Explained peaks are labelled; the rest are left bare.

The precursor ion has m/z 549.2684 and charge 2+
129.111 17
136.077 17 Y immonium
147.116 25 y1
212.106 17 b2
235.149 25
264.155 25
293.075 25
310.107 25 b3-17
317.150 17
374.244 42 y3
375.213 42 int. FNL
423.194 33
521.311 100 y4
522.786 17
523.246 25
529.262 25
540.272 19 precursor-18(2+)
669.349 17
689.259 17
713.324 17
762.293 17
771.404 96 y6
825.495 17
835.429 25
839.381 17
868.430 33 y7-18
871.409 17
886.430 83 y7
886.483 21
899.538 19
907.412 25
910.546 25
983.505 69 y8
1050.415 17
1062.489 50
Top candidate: NPDSYFNLK
Match probability: 0.99
PTMs: none
Monoisotopic mass: 1096.5189 Da
Error: +3.0 ppm
Bond coverage: 6 of 8
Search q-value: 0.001
Neutral mass: 1096.522 Da

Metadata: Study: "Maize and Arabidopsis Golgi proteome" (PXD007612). Species in the dataset: Arabidopsis thaliana and Zea mays. The protease used was trypsin. The data come from TripleTOF 5600.